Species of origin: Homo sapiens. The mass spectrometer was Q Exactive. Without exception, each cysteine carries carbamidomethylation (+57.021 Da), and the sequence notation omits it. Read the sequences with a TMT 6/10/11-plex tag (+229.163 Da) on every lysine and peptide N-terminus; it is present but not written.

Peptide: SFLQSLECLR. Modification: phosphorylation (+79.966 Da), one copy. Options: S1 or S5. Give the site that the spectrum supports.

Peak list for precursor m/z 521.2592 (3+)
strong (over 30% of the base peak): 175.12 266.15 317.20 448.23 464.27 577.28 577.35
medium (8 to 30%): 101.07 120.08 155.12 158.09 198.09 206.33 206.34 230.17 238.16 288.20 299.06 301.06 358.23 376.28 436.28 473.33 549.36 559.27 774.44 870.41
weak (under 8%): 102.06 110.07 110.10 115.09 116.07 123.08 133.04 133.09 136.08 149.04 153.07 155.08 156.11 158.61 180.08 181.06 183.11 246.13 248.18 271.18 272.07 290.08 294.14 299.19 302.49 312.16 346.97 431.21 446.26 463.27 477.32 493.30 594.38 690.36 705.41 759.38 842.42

Site = S5; peptide = SFLQS[+79.9663]LECLR. The assignment to S5 agrees with b1 at 317.20, b2 at 464.27 and b3 at 577.35, while the assignment to S1 does not.

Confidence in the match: 99%
Fragment assignments:
- 464.27: b2
- 577.35: b3
- 577.28: y4
- 448.23: y3
- 175.12: y1
- 317.20: b1
- 436.28: a2
- 120.08: imm. F
- 230.17: cleaved tag
- 101.07: imm. Q
- 559.27: y4-H2O
- 549.36: a3
- 288.20: y2
- 774.44: b5-H3PO4
- 158.09: y1-NH3
- 102.06: imm. E
- 446.26: b2-H2O
- 690.36: y5
- 133.04: imm. C(cam)
- 272.07: internal-EC-H2O
- 759.38: y6-H3PO4
- 271.18: y2-NH3
- 705.41: b4
- 431.21: y3-NH3
- 290.08: internal-EC